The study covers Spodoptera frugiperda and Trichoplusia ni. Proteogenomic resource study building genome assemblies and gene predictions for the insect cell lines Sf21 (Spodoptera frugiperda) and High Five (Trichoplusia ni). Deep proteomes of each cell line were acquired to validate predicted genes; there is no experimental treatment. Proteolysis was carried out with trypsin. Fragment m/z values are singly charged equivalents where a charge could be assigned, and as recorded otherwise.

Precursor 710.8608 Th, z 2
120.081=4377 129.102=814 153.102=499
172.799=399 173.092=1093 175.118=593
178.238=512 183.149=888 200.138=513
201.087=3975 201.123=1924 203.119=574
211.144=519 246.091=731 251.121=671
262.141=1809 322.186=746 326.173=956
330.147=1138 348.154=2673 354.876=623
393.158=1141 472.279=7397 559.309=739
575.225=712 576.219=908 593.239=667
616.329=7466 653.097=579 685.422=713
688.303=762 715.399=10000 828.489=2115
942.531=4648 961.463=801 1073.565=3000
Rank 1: EAFMNIVGSPIDK [almost certain]
Explained intensity: 86%
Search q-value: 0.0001
Residues whose order the peaks leave open: E1-A2, P10-I11, D12-K13
Fragment matches: [(120.081, "imm. F"), (129.102, "y1-H2O"), (173.092, "a2"), (183.149, "internal PI-CO"), (201.087, "b2"), (211.144, "internal PI"), (246.091, "internal MN"), (262.141, "y2"), (326.173, "internal PID"), (330.147, "b3-H2O"), (348.154, "b3"), (393.158, "internal FMN"), (472.279, "y4"), (559.309, "y5"), (575.225, "b5-H2O"), (576.219, "b5-NH3"), (593.239, "b5"), (616.329, "y6"), (688.303, "b6-H2O"), (715.399, "y7"), (828.489, "y8"), (942.531, "y9"), (1073.565, "y10")]